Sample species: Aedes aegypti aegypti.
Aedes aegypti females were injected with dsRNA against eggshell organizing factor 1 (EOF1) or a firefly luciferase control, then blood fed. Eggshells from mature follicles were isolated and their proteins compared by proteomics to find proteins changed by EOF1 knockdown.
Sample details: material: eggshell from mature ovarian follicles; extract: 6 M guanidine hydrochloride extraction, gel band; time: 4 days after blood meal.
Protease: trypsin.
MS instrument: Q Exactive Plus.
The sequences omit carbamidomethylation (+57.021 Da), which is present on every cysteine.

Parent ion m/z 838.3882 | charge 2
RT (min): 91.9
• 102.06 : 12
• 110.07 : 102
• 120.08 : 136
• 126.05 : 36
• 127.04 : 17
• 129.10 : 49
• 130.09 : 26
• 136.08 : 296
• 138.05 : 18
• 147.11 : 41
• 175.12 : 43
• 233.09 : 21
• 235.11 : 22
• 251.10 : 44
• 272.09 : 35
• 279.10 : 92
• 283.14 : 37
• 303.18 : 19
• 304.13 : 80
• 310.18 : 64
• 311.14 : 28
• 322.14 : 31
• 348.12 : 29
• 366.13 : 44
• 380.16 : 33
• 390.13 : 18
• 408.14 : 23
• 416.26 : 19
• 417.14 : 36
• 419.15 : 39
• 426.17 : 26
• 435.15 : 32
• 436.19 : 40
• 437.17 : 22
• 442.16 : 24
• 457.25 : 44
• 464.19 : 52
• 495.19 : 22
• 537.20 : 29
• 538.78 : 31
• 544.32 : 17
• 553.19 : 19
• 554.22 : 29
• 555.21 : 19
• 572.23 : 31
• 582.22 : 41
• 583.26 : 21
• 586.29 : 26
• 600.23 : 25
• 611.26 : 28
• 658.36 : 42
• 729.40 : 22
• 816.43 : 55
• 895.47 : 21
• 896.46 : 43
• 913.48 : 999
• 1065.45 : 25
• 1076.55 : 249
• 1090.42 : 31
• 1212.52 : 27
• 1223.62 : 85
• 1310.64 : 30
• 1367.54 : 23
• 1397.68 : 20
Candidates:
#1 YDSSFYPSANQLQR (99%)
Modifications: none; Formula: C74H106N20O25; Theoretical neutral mass: 1674.7638 Da; Share of listed intensity explained: 73%; Bond coverage: 12 of 13; Protein: Uncharacterized protein (110675154, A0A6I8TZZ5); Residues: 47-60; Species: Aedes aegypti; Measured neutral mass: 1674.762 Da
Explained peaks:
  120.08 immonium F
  136.08 immonium Y
  175.12 y1
  235.11 internal SF
  251.10 a2
  279.10 b2
  283.14 internal FY-CO
  303.18 y2
  304.13 internal SSF-H2O
  311.14 internal FY
  322.14 internal SSF
  348.12 b3-H2O
  366.13 b3
  416.26 y3
  435.15 b4-H2O
  437.17 internal DSSF
  457.25 y8++
  538.78 y9++
  544.32 y4
  572.23 a5
  582.22 b5-H2O
  600.23 b5
  658.36 y5
  729.40 y6
  816.43 y7
  895.47 y8-H2O
  896.46 y8-NH3
  913.48 y8
  1076.55 y9
  1223.62 y10
  1310.64 y11
  1397.68 y12